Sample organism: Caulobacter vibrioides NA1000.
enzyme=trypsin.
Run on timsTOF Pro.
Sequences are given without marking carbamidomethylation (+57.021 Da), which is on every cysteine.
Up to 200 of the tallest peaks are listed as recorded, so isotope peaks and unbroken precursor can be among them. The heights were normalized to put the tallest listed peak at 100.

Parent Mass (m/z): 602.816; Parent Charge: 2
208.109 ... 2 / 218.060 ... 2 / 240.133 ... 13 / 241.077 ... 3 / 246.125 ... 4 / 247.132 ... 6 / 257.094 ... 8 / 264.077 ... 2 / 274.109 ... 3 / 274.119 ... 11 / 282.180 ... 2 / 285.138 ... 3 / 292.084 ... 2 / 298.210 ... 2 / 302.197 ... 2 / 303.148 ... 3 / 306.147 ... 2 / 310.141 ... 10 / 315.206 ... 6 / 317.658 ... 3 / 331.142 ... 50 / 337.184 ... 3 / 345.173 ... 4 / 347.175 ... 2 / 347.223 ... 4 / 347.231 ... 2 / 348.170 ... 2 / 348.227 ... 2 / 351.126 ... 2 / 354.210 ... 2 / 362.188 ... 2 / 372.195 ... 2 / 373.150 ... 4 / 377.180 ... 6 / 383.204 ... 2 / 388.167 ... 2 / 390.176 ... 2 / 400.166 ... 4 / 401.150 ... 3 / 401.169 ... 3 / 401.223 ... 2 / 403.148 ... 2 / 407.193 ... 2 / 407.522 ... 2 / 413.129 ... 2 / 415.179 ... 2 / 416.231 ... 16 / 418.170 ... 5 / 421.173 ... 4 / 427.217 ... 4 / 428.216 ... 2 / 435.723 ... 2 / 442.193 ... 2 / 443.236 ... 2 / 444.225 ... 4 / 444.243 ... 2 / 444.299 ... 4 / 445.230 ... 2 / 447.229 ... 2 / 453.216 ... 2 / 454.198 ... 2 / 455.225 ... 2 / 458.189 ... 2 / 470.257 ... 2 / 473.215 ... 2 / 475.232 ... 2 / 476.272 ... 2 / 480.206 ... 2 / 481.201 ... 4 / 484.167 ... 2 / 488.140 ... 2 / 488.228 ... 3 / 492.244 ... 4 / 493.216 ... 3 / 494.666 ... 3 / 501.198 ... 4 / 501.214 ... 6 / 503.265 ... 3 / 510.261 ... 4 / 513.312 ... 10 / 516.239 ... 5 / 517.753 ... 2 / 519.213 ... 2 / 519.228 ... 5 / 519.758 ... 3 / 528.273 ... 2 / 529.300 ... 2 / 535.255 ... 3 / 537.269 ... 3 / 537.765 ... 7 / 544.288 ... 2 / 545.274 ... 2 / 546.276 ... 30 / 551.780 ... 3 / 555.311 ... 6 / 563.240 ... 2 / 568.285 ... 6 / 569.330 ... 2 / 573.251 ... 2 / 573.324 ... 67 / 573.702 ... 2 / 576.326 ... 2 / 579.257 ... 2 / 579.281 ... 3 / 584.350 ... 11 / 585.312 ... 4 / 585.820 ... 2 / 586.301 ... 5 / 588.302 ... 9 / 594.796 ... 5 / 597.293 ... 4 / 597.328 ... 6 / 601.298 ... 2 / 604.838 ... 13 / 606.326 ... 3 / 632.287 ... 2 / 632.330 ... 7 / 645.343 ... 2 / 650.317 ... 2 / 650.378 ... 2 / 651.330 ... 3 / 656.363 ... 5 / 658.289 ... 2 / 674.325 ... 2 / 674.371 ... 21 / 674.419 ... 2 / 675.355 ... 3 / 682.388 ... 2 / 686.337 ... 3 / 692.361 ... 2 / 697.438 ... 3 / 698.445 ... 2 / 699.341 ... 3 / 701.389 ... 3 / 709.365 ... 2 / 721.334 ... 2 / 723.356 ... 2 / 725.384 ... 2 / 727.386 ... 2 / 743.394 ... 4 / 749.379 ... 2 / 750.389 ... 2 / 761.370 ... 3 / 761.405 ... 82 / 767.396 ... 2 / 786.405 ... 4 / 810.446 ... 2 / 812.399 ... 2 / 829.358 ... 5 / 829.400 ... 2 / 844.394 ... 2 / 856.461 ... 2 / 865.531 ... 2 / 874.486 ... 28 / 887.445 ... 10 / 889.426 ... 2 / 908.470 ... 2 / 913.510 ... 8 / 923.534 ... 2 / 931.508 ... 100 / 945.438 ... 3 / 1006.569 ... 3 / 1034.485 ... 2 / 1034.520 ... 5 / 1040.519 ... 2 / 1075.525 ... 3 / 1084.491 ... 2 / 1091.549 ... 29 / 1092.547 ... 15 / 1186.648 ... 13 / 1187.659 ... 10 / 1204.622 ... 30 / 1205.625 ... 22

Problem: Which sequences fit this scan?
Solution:
#1 ICGLSTPETVK, 0.99

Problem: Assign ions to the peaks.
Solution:
ion	m/z
y3+	347.23
y4+	476.27
y5+	573.32
y6+	674.37
y7+	761.41
y8+	874.49
y9+	931.51
y10+	1091.55
y10++	546.28
b2+	274.12
b3+	331.14
b4+	444.23
y5-H2O+	555.31
y6-H2O+	656.36
y7-H2O+	743.39
y7-H2O++	372.20
y8-H2O+	856.46
y9-H2O+	913.51
y10-H2O++	537.27
y10-NH3++	537.77
b10-H2O+	1040.52
a2+	246.13
a3+	303.15
a4+	416.23
p+	1204.62
int. CG	218.06
int. STPE	415.18
int. PETV	427.22
b4+ iso1	445.23
y10+ iso1	1092.55
p+ iso1	1205.63

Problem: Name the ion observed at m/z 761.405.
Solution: At m/z 761.405 the ion is y7+, which denotes the last 7 residues (STPETVK), charge 1+.

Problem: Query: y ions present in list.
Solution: y3, y4, y5, y6, y7, y8, y9 and y10.

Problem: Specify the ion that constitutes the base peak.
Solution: m/z 931.508 is due to y9+, that is, the last 9 residues (GLSTPETVK), charge 1+.